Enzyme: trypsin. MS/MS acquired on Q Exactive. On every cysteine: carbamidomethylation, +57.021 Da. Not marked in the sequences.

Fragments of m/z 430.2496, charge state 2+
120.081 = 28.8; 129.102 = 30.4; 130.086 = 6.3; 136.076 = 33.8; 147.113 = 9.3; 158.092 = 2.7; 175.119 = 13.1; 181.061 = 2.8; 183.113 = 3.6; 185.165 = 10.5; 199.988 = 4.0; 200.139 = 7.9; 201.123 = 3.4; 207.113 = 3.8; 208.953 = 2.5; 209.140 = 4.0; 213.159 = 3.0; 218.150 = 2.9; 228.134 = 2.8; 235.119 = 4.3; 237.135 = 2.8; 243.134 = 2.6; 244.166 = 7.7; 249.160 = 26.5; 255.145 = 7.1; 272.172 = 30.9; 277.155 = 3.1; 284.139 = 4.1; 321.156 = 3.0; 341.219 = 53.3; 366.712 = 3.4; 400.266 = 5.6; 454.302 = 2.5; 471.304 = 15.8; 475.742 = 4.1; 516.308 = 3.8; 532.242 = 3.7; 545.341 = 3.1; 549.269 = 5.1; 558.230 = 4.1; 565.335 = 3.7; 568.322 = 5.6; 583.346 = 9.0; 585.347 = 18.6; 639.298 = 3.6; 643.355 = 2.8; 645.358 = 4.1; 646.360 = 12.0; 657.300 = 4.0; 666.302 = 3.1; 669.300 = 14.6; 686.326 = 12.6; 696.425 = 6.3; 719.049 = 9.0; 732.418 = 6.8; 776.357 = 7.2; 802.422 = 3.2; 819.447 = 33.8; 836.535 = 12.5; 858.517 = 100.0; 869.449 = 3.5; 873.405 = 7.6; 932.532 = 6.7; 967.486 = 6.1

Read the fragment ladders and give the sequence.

The precursor ion at m/z 430.2496 carries charge 2+, so its neutral mass is 858.485 Da.

y series, C-terminal residue first, counted from water plus a proton (19.018):
y1 147.113: +128.095 = K
y2 244.166: +97.053 = P
y3 341.219: +97.053 = P
y4 454.302: +113.083 = L/I
y5 583.346: +129.044 = E
y6 696.425: +113.079 = L/I
The gap from the last y ion to the whole peptide (MH+) is 163.07, which corresponds to Y

The peptide comes out as YIEIPPK, calculated mass 858.485 Da. These steps cannot tell L from I.

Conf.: near certain, 99%
Assigned peaks:
129.102	y1-18
130.086	y1-17
136.076	imm Y
147.113	y1
244.166	y2
249.160	a2
277.155	b2
341.219	y3
454.302	y4
565.335	y5-18
583.346	y5
696.425	y6
Likely co-fragmented peptide: KGDTFHVLSFNAKPR (4+), giving y1 175.119, y2 272.172, y3 400.266, y4 471.304, b5 549.269, y5 585.347, b6 686.326, y6 732.418, y7 819.447, y8 932.532